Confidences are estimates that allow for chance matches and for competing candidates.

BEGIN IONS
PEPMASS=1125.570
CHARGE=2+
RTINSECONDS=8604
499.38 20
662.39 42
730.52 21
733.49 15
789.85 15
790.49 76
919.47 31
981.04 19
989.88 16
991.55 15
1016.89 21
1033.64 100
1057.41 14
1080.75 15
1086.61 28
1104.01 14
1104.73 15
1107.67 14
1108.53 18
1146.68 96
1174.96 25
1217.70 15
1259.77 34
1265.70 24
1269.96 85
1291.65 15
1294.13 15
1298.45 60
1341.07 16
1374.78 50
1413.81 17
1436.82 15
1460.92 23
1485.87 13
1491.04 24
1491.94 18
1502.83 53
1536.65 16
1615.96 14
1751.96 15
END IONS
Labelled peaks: {"y4": 499.38, "y5": 662.39, "y6": 733.49, "y7": 790.49, "y8": 919.47, "y9": 1033.64, "y10": 1146.68, "y11": 1259.77, "y12": 1374.78, "y13": 1502.83, "y14": 1615.96, "b9": 991.55, "b10": 1104.73, "b11": 1217.70, "b13": 1460.92, "b16": 1751.96, "y13-17": 1485.87, "y17-18^2": 981.04, "b7-18": 730.52, "b10-18": 1086.61}
Best hit: SLAFDTIQDILNEGAYSNLR[+10.0083] - very high
Modified residues: a heavy SILAC label on R20
Bond coverage: 11 of 19
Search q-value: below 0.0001
Source protein: 16S rRNA (cytosine(967)-C(5))-methyltransferase (NWMN_1127, A0A0H3KCD6)
Organism: Staphylococcus aureus
Measured neutral mass: 2249.125 Da
Order taken from the database: S1-T6, S17-R20

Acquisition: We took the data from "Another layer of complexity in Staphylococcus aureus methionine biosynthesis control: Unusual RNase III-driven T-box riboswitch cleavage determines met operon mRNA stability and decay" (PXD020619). This sample is of Staphylococcus aureus subsp. aureus str. Newman origin. Digestion enzyme: trypsin. Fragmentation was done with CID. Fragment masses are of low resolution, good to about 0.5 m/z.